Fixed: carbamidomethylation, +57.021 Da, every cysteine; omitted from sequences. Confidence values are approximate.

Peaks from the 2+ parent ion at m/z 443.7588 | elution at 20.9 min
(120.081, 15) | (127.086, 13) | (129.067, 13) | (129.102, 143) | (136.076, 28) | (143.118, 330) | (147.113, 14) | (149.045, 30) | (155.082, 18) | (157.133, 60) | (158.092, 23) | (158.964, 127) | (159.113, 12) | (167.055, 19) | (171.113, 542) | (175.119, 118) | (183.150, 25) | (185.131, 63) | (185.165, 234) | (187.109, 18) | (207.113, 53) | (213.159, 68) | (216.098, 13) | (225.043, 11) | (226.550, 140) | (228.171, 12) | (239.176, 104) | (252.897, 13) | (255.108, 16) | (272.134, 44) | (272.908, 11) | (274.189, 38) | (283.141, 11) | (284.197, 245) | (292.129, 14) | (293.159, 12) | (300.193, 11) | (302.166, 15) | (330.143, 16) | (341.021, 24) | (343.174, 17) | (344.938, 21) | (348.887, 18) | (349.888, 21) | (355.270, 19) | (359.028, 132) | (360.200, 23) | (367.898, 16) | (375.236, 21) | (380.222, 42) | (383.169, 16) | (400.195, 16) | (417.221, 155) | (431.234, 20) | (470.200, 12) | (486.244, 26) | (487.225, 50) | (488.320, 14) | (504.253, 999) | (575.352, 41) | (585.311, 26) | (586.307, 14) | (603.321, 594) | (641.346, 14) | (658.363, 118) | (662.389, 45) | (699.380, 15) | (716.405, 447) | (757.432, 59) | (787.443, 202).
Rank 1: VALVSGANR - 99%
PTMs: none; Chemical formula: C37H67N13O12; Calculated mass: 885.5032 Da; Intensity explained: 72%; Bond coverage: 7 of 8; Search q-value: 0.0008; Neutral mass: 885.503 Da; Order not fixed by the main ion series: A7-N8
Assignments:
internal-GA: 129.07
a2: 143.12
y1-NH3: 158.09
internal-VS-CO: 159.11
b2: 171.11
y1: 175.12
internal-LV-CO: 185.17
internal-VS: 187.11
internal-LV: 213.16
internal-SGA: 216.10
y2-NH3: 272.13
b3: 284.20
y6-H2O 2+: 293.16
internal-LVS: 300.19
y6 2+: 302.17
internal-SGAN: 330.14
y3-NH3: 343.17
y3: 360.20
y4-NH3: 400.20
y4: 417.22
y5-H2O: 486.24
y5-NH3: 487.23
y5: 504.25
y6-H2O: 585.31
y6: 603.32
y7-NH3: 699.38
y7: 716.41
y8: 787.44

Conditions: The sample was taken from Fomitopsis pinicola. Digestion: trypsin. Data acquired on Orbitrap Exploris 480.